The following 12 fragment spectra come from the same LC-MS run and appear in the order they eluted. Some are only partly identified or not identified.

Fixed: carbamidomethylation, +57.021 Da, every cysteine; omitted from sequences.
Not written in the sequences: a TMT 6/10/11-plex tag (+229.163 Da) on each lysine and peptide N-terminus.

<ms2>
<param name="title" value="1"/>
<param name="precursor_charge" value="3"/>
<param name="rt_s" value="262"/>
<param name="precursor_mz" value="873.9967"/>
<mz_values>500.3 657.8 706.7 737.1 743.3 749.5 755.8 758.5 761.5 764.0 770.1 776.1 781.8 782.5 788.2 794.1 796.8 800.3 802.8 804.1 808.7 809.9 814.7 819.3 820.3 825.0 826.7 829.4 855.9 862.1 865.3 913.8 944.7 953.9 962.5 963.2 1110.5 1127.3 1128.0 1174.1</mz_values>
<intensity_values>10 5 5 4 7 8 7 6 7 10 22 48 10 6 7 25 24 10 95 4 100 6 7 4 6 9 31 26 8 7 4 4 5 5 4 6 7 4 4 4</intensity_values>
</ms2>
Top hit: not identified

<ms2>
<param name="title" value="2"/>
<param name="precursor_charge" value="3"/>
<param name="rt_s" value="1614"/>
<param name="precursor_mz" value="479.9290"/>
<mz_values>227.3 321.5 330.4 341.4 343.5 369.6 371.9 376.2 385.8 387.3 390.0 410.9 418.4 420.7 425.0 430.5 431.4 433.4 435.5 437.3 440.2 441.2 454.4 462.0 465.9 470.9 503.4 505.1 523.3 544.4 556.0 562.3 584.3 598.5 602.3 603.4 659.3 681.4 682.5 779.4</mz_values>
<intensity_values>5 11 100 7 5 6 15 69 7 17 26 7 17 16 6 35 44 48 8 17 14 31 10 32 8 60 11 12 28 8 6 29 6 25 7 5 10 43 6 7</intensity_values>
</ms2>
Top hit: SIETSSTLQSR
Estimated probability: 0.35
Also possible: something unlisted, 0.65
Ions assigned: 390.0 (y7 2+) | 430.5 (b2) | 440.2 (y8 2+) | 503.4 (y4) | 505.1 (y9 2+)

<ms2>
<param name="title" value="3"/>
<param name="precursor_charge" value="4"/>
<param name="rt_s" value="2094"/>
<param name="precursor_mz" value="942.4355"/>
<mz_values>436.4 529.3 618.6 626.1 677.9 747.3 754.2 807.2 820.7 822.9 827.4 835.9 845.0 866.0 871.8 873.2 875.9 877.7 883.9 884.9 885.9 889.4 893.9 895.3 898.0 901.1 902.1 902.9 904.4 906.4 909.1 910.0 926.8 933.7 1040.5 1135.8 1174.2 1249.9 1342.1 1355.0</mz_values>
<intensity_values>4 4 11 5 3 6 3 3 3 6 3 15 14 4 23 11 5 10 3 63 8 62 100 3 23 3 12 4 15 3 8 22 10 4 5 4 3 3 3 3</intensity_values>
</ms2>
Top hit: no peptide assigned

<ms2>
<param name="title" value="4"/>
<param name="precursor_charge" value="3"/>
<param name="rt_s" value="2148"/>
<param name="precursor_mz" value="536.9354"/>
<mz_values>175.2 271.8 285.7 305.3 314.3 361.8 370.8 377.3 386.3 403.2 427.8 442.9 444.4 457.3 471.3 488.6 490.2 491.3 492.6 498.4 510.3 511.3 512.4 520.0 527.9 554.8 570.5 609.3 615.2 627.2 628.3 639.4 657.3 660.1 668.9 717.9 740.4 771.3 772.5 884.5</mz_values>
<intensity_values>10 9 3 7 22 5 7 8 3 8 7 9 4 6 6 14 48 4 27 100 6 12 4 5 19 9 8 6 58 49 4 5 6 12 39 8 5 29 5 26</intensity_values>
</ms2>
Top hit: S[Phospho]ASLSNLHSLDR
Estimated probability: 0.55
Also possible: SAS[Phospho]LSNLHSLDR, 0.40
Too few site-determining ions to place the modification firmly.
Ions assigned (top candidate): 175.2 (y1) | 314.3 (y5 2+) | 361.8 (y6-H2O 2+) | 370.8 (y6 2+) | 403.2 (y3) | 427.8 (y7 2+) | 442.9 (b7-H3PO4 2+) | 457.3 (b3-H3PO4) | 471.3 (y8 2+) | 490.2 (y4) | 491.3 (y4 isotope) | 511.3 (b8-H3PO4 2+) | 527.9 (y9 2+) | 554.8 (b9-H3PO4 2+) | 570.5 (b4-H3PO4) | 609.3 (y5-H2O) | 627.2 (y5) | 628.3 (y5 isotope) | 657.3 (b5-H3PO4) | 660.1 (b10 2+) | 668.9 (b11-H3PO4 2+) | 717.9 (b11 2+) | 740.4 (y6) | 771.3 (b6-H3PO4) | 772.5 (b6-H3PO4 isotope) | 884.5 (b7-H3PO4)

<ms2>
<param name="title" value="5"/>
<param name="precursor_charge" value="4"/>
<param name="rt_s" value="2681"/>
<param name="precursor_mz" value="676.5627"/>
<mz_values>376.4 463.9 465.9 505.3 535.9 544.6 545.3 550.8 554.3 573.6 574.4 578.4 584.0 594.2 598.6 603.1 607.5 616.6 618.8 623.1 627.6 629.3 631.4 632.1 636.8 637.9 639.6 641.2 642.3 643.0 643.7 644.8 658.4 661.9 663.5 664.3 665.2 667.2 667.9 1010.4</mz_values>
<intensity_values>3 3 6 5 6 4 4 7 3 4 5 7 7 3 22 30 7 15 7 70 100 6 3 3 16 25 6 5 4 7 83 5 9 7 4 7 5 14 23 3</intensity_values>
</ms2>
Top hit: not identified

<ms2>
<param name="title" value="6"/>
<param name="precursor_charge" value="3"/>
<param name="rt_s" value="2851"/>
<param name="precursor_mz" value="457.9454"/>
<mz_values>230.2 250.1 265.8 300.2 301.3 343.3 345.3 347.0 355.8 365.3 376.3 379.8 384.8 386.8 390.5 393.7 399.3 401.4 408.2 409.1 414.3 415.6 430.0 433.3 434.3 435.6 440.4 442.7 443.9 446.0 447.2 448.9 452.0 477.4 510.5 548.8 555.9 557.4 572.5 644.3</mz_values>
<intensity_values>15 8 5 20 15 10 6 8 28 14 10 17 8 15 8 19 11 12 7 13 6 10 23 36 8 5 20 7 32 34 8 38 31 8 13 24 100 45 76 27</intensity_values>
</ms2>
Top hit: EVIDGVPGK
Estimated probability: 0.50
Also possible: something unlisted, 0.50
Ions assigned: 265.8 (y3 2+) | 376.3 (y1) | 401.4 (y6 2+) | 433.3 (y2) | 434.3 (y2 isotope) | 440.4 (b2-H2O) | 452.0 (precursor-H2O 3+)

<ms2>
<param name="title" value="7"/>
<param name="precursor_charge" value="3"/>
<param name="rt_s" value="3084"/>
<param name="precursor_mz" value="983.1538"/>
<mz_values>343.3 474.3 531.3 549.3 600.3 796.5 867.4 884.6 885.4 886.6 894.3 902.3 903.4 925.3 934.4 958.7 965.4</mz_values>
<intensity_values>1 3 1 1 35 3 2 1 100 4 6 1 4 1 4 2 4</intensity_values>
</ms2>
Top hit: INFLVNNGGGQFLS[Phospho]PAEHIS[Phospho]SK
Estimated probability: 0.25
Also possible: INFLVNNGGGQFLS[Phospho]PAEHISS[Phospho]K, 0.25; INFLVNNGGGQFLSPAEHIS[Phospho]S[Phospho]K, 0.05; something unlisted, 0.45
Too few site-determining ions to place the modification firmly.
Ions assigned (top candidate): 343.3 (b1) | 867.4 (y12 2+) | 885.4 (b15-H3PO4 2+) | 903.4 (y15-H3PO4 2+) | 934.4 (b15 2+)

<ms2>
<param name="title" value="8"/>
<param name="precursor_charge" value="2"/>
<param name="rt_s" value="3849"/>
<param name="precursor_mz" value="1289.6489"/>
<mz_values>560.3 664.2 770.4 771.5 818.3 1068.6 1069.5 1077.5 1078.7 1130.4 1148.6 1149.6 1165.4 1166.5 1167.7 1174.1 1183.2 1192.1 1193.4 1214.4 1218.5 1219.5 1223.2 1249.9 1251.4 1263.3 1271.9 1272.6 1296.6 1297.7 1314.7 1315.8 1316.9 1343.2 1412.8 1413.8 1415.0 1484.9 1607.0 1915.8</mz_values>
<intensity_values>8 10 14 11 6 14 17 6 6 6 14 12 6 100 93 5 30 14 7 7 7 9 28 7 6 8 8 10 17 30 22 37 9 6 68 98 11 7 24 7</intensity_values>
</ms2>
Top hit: S[Phospho]PAVATSTAAPPPPSS[Phospho]PLPSK
Estimated probability: 0.75
Also possible: S[Phospho]PAVATSTAAPPPPS[Phospho]SPLPSK, 0.10; something unlisted, 0.15
Too few site-determining ions to place the modification firmly.
Ions assigned (top candidate): 560.3 (y3) | 664.2 (b4) | 770.4 (y5) | 818.3 (b6-H2O) | 1068.6 (b10-H3PO4) | 1077.5 (b9-H2O) | 1148.6 (b10-H2O) | 1149.6 (b10-H2O isotope) | 1165.4 (b11-H3PO4) | 1166.5 (b10) | 1167.7 (b10 isotope) | 1218.5 (y9) | 1297.7 (y10-H2O) | 1314.7 (y11-H3PO4) | 1315.8 (y10) | 1316.9 (y10 isotope) | 1412.8 (y11) | 1915.8 (y18-H3PO4)

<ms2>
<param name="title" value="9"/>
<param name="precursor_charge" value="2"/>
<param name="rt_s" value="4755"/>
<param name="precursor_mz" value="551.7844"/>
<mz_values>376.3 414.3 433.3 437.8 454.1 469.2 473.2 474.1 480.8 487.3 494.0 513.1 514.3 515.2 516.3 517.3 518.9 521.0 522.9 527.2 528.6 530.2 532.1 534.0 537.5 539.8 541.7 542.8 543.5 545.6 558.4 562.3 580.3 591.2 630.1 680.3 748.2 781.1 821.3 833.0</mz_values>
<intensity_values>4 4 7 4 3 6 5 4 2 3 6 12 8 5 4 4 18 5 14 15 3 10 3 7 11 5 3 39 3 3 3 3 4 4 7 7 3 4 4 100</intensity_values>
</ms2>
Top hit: none found

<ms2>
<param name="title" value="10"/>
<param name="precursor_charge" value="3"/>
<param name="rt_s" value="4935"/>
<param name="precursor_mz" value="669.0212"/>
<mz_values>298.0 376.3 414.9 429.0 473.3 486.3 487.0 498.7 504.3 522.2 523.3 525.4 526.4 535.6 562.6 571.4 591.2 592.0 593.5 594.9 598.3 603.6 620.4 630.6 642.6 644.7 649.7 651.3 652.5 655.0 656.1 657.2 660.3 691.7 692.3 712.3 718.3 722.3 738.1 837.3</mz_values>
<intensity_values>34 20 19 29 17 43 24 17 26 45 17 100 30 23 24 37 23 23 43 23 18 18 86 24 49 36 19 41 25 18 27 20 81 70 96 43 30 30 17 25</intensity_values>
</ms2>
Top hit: VLT[Phospho]PPHDVDSLPHLR
Estimated probability: 0.75
Also possible: something unlisted, 0.25
Ions assigned: 486.3 (b7-H3PO4 2+) | 504.3 (y4-H2O) | 522.2 (y4) | 523.3 (y4 isotope) | 535.6 (b8-H3PO4 2+ or b7 2+) | 593.5 (b9-H3PO4 2+) | 594.9 (y10 2+) | 642.6 (b9 2+) | 691.7 (y12 2+) | 722.3 (y6) | 837.3 (y7)

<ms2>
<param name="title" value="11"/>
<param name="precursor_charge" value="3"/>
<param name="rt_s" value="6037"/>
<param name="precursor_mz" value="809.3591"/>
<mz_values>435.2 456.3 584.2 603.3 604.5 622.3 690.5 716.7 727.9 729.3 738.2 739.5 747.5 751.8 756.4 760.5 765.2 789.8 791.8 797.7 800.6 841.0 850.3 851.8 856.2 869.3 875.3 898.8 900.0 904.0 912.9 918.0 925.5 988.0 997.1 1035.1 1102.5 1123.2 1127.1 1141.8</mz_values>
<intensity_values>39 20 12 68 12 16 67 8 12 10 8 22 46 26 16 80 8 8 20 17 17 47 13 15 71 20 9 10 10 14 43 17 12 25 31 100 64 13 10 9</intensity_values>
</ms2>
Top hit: none found

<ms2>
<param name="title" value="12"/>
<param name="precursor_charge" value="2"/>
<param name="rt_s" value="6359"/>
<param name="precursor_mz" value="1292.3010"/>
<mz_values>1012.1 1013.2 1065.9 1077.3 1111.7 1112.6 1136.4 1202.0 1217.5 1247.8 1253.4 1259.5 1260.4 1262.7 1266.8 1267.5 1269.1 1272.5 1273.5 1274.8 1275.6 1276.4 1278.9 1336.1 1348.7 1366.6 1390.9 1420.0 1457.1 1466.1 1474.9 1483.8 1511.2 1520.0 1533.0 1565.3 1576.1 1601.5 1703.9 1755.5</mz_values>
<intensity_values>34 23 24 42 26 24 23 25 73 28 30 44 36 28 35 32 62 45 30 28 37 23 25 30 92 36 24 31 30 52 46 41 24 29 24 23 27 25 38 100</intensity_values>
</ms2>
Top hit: none found

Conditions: The biological source of the sample is Homo sapiens. Digest: trypsin. Fragmentation: CID; instrument: Orbitrap Fusion Lumos. Fragment tolerance: 0.5 m/z.